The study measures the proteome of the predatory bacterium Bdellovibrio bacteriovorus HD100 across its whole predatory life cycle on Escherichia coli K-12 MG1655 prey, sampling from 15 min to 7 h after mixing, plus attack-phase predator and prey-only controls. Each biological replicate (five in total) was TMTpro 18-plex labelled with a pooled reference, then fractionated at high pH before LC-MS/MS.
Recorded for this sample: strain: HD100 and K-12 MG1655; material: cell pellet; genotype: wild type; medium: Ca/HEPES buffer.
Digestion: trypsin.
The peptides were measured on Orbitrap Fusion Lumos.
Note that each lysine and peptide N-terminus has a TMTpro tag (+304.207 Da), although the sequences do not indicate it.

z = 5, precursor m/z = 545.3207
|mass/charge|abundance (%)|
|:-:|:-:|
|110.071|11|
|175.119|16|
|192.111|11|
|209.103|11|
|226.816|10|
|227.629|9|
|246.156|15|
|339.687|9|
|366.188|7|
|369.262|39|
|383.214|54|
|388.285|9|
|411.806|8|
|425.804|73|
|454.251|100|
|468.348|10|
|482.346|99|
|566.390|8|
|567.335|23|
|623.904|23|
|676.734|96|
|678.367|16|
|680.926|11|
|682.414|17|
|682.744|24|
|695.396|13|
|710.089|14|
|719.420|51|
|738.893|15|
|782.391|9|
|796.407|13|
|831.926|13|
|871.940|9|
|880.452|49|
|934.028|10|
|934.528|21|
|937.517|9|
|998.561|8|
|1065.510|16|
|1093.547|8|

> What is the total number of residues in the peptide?
Length: 18 residues.

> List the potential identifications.
KILPADNLRPWDQIAHAR [99%]

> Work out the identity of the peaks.
  175.119 y(1)
  246.156 y(2)
  383.214 y(3)
  192.111 y(3)++
  454.251 y(4)
  227.629 y(4)++
  567.335 y(5)
  695.396 y(6)
  1093.547 y(9)
  738.893 y(12)++
  796.407 y(13)++
  831.926 y(14)++
  880.452 y(15)++
  369.262 b(1)++
  425.804 b(2)++
  482.346 b(3)++
  566.390 b(5)++
  623.904 b(6)++
  680.926 b(7)++
  676.734 b(12)+++
  719.420 b(13)+++
  366.188 y(3)-NH3
  678.367 y(6)-NH3
  339.687 y(6)-NH3++
  871.940 y(15)-NH3++
  209.103 internal-AH
  110.071 imm H

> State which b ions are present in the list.
b1, b2, b3, b5, b6, b7, b12 and b13.

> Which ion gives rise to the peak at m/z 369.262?
The peak at m/z 369.262 is assigned to b(1)++, which represents the first residue (K), charge 2+.